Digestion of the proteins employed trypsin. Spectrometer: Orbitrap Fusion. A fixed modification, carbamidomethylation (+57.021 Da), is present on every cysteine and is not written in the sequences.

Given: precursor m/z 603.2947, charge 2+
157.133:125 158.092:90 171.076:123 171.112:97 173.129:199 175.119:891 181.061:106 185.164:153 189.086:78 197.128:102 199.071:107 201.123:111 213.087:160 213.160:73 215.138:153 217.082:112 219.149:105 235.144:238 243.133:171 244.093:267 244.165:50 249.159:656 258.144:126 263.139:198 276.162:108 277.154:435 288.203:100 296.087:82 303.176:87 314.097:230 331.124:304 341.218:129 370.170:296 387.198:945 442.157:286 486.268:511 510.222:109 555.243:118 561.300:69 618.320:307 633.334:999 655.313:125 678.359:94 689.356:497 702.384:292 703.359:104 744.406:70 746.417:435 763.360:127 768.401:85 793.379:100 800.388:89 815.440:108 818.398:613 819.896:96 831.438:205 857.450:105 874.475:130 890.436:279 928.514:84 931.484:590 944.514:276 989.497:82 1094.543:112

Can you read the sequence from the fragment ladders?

From precursor m/z 603.2947 and charge 2+, the neutral mass comes to 1204.575 Da.

We read the y series from the C-terminus, starting from water plus a proton (19.018):
y1 175.119: +156.101 = R
y3 387.198: +212.079 = a gap that could be D + P
y4 486.268: +99.070 = V
y5 633.334: +147.066 = F
y6 746.417: +113.083 = L/I
y7 874.475: +128.058 = Q
y8 989.497: +115.022 = D
Last y -> MH+ (whole peptide): 216.09 = a gap that could be D + T, or E + S

Reading, N- to C-terminus: {216.09}DQLFV{212.079}R (unresolved stretches are given as masses). I and L are not distinguished.

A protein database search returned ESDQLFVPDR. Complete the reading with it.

216.09 = ES (calculated 216.075)
212.079 = PD (calculated 212.080)
The peptide's calculated mass is 1204.572 Da.

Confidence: 0.99
Matched peaks: 158.09 (y(1)-NH3+), 175.12 (y(1)+), 189.09 (a(2)+), 199.07 (b(2)-H2O+), 217.08 (b(2)+), 314.10 (b(3)-H2O+), 331.12 (int(SDQ)), 370.17 (y(3)-NH3+), 387.20 (y(3)+), 442.16 (b(4)-H2O+), 486.27 (y(4)+), 555.24 (b(5)-H2O+), 633.33 (y(5)+), 746.42 (y(6)+), 857.45 (y(7)-NH3+), 874.48 (y(7)+), 989.50 (y(8)+)